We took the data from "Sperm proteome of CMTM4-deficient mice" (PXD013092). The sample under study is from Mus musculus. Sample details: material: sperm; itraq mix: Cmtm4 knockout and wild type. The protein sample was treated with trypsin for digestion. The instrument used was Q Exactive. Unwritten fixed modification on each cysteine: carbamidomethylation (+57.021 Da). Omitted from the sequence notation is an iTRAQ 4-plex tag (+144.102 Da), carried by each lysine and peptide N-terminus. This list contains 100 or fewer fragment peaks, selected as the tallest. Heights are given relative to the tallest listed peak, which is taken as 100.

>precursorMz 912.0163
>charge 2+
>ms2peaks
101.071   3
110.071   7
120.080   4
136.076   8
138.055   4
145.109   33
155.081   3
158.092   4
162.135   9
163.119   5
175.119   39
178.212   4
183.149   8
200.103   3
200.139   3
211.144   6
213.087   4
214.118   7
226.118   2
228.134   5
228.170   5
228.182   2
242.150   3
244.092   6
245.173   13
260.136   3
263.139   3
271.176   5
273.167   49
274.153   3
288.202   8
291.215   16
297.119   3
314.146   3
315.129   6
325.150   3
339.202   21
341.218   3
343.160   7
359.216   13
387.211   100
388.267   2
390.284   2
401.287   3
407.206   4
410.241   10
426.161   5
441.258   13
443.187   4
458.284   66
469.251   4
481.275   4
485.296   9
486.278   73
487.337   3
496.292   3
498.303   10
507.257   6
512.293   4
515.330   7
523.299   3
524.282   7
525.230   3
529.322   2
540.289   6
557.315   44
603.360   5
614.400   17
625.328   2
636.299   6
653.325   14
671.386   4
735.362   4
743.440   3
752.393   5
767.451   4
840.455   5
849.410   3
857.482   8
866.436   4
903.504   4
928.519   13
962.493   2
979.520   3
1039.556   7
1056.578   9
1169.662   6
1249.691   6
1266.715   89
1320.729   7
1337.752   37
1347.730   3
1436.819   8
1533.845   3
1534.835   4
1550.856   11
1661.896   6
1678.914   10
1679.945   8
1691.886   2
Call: QNVAPLQANEVNILR
Certainty: near certain, 99%
Modified residues: only the fixed ones; Calculated monoisotopic mass: 1822.0183 Da; Error: -0.1 ppm; Intensity explained: 80%; Bond coverage: 14 of 14; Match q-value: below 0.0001; From protein: Dynein axonemal heavy chain 17 (Dnah17, Q69Z23); Taxon: Mus musculus; Measured neutral mass: 1822.018 Da
Fragment ions: 175.119 is y(1), 288.202 is y(2), 401.287 is y(3), 515.330 is y(4), 614.400 is y(5), 743.440 is y(6), 857.482 is y(7), 928.519 is y(8), 1056.578 is y(9), 1169.662 is y(10), 1266.715 is y(11), 1337.752 is y(12), 1436.819 is y(13), 1550.856 is y(14), 273.167 is b(1), 387.211 is b(2), 486.278 is b(3), 557.315 is b(4), 767.451 is b(6), 158.092 is y(1)-NH3, 271.176 is y(2)-NH3, 498.303 is y(4)-NH3, 840.455 is y(7)-NH3, 1039.556 is y(9)-NH3, 1249.691 is y(11)-NH3, 1320.729 is y(12)-NH3, 1533.845 is y(14)-NH3, 469.251 is b(3)-NH3, 540.289 is b(4)-NH3, 245.173 is a(1), 359.216 is a(2), 458.284 is a(3), 529.322 is a(4), 903.504 is precursor-NH3^2, 183.149 is internal PL-CO, 200.103 is internal QA, 200.139 is internal NI-CO, 211.144 is internal PL, 214.118 is internal NV, 228.134 is internal NI, 242.150 is internal LQ, 244.092 is internal NE, 297.119 is internal ANE-H2O, 314.146 is internal QAN, 315.129 is internal ANE, 325.150 is internal NEV-H2O, 339.202 is internal PLQ, 341.218 is internal NIL, 343.160 is internal NEV, 410.241 is internal APLQ, 443.187 is internal QANE, 524.282 is internal PLQAN, 653.325 is internal PLQANE, 101.071 is imm Q, 145.109 is cleaved tag